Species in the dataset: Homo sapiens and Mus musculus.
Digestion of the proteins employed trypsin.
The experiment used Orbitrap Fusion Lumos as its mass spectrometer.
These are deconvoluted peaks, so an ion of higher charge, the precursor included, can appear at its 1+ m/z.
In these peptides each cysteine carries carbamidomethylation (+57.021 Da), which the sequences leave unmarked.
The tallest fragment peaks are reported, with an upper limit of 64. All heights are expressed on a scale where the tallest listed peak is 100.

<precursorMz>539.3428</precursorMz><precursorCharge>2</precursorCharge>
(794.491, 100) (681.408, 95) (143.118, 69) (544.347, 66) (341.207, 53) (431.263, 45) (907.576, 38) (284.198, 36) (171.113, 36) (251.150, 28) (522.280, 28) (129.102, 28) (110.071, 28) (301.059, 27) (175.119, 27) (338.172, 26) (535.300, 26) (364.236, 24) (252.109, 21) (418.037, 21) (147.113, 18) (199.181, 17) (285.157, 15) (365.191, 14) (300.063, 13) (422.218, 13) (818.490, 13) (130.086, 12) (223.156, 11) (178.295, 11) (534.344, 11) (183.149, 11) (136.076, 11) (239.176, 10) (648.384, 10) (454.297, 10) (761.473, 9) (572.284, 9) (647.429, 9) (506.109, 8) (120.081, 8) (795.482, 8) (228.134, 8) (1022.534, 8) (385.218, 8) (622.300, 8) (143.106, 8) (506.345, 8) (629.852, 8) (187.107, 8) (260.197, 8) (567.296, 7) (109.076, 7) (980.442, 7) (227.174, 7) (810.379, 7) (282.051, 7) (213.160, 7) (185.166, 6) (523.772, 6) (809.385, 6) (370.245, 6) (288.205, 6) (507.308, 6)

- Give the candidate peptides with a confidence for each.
  AVILHLGNLK - near certain

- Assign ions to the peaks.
  110.07 immonium H; 129.10 y1-H2O; 130.09 y1-NH3; 143.12 a2; 147.11 y1; 171.11 b2; 185.17 internal VI-CO; 199.18 internal IL-CO; 213.16 internal VI; 223.16 internal LH-CO; 227.17 internal IL; 228.13 internal NL; 251.15 internal LH; 260.20 y2; 284.20 b3; 285.16 internal LGN; 341.21 y6^2; 364.24 internal ILH; 422.22 internal HLGN; 431.26 y4; 454.30 y8^2; 506.35 a5; 534.34 b5; 544.35 y5; 647.43 b6; 681.41 y6; 794.49 y7; 818.49 b8; 907.58 y8

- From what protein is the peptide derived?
  Unconventional myosin-Id (Myo1d, Q5SYD0, Mus musculus), residues 272 to 281.